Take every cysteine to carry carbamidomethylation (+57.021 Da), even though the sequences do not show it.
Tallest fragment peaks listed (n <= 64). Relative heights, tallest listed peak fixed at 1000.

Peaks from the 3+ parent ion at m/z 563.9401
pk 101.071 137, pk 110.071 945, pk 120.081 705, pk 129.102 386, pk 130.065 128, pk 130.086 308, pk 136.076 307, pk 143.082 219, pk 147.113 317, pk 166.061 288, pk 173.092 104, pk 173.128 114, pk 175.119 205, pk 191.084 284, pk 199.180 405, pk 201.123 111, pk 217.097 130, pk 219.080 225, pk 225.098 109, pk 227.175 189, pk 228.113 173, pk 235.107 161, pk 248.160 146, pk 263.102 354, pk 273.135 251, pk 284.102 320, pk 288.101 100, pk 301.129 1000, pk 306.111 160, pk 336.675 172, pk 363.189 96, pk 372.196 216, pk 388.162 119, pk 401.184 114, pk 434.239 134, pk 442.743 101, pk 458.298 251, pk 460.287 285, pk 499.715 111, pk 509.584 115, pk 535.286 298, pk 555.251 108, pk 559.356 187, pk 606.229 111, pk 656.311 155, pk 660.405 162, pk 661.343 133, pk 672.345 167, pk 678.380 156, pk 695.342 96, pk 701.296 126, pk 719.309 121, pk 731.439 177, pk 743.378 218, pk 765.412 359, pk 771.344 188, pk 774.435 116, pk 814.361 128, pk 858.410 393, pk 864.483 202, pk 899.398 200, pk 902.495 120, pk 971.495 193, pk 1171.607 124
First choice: YHSMSLLDAHTWTK (confidence 99%)
PTMs: none; Chemical formula: C76H112N20O22S; Calculated monoisotopic mass: 1688.7981 Da; Explained intensity: 56%; Backbone bonds with an ion: 13 of 13; Source protein: Dual specificity protein phosphatase 21 (DUSP21, Q9H596); Neutral mass: 1688.798 Da; Stretches of unproven order: none
Peak assignments: 147.113 [y1] | 248.160 [y2] | 434.239 [y3] | 535.286 [y4] | 672.345 [y5] | 336.675 [y5^2] | 743.378 [y6] | 372.196 [y6^2] | 858.410 [y7] | 971.495 [y8] | 1171.607 [y10] | 695.342 [y12^2] | 509.584 [y13^3] | 301.129 [b2] | 388.162 [b3] | 606.229 [b5] | 719.309 [b6] | 129.102 [y1-18] | 130.086 [y1-17] | 363.189 [y6-18^2] | 273.135 [a2] | 173.128 [internal SL-28] | 191.084 [internal SM-28] | 199.180 [internal LL-28] | 201.123 [internal SL] | 219.080 [internal SM] | 225.098 [internal HS] | 227.175 [internal LL] | 288.101 [internal SMS-18] | 306.111 [internal SMS] | 110.071 [imm. H] | 136.076 [imm. Y]

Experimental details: The sample is from Homo sapiens. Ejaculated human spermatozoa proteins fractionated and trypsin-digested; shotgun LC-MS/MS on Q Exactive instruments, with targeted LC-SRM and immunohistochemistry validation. The sample: material: ejaculated spermatozoa. Proteolytic enzyme: trypsin. Fragmentation mode: HCD.